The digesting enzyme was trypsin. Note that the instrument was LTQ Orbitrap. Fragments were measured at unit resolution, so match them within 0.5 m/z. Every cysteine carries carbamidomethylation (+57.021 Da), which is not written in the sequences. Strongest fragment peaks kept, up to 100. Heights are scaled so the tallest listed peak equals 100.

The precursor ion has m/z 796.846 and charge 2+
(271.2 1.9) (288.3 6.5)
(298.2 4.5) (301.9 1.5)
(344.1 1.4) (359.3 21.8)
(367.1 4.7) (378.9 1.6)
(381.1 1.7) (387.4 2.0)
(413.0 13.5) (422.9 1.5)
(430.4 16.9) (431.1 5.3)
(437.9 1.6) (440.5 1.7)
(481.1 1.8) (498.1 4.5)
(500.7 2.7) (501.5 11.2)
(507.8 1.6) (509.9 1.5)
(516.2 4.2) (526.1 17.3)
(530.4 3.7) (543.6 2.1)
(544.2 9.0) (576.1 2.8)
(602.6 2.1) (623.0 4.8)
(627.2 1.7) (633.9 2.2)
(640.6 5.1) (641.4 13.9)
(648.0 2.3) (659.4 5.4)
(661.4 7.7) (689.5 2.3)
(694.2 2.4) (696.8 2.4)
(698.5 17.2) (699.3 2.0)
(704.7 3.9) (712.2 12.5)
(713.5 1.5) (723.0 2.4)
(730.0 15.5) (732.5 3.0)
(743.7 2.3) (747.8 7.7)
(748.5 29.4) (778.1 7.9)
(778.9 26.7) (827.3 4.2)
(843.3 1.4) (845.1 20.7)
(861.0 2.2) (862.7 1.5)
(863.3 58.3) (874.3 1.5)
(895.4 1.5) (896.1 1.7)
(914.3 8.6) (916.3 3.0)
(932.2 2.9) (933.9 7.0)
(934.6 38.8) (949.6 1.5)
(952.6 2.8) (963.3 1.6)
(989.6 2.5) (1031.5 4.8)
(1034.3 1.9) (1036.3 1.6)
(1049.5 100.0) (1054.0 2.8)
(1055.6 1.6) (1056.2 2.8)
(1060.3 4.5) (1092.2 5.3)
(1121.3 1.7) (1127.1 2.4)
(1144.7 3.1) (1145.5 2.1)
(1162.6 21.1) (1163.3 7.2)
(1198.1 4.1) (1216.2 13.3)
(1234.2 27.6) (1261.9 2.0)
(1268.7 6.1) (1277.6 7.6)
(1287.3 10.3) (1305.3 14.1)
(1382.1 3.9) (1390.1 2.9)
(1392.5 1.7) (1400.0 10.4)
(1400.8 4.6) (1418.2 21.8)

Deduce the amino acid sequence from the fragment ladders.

The precursor at m/z 796.846 with charge 2+ has a neutral mass of 1591.677 Da.

The y ladder begins at 19.018 (water plus a proton) and is read from the C-terminus:
y? 359.3: +340.3 = a gap (residues unknown)
y? 430.4: +71.1 = A
y? 501.5: +71.1 = A
y? 661.4: +159.9 = C(+57.02)
y? 748.5: +87.1 = S
y? 863.3: +114.8 = D
y? 934.6: +71.3 = A
y? 1049.5: +114.9 = D
y? 1162.6: +113.1 = L/I
y? 1277.6: +115.0 = D
Spacing between the final y ion and MH+: 315.1 = tentatively E + W, order unknown

b series, read from the N-terminus, beginning at a proton (1.007):
b? 431.1: +430.1 = a gap (residues unknown)
b? 544.2: +113.1 = L/I
b? 659.4: +115.2 = D
b? 845.1: +185.7 = tentatively W, or A + D, or E + G, or S + V, order unknown
b? 932.2: +87.1 = S
b? 1234.2: +302.0 = a gap (residues unknown)
b? 1305.3: +71.1 = A
Interval from the last b ion to the full peptide (MH+ less H2O): 269.4 = tentatively L/I + R, order unknown

That gives {315.1}DLDADSCAAA{269.4}; these steps do not settle the rest. Each L may be isoleucine.

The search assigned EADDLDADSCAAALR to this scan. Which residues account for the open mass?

315.1: EAD, 315.107 by calculation
269.4: LR, 269.185 by calculation
Its calculated mass is 1591.678 Da, and the precursor gives 1591.677.

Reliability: 0.99
Explained peaks: b3-18 (298.2) | y3 (359.3) | b4-18 (413.0) | y4 (430.4) | b4 (431.1) | y5 (501.5) | b5-18 (526.1) | b5 (544.2) | b6-18 (641.4) | b6 (659.4) | y6 (661.4) | y13(2+) (696.8) | b7-18 (712.2) | y14(2+) (732.5) | y7 (748.5) | b8-18 (827.3) | b8 (845.1) | y8 (863.3) | b9-18 (914.3) | y9-18 (916.3) | b9 (932.2) | y9 (934.6) | y10-18 (1031.5) | y10 (1049.5) | y11 (1162.6) | b12 (1234.2) | y12 (1277.6) | b13-18 (1287.3) | b13 (1305.3)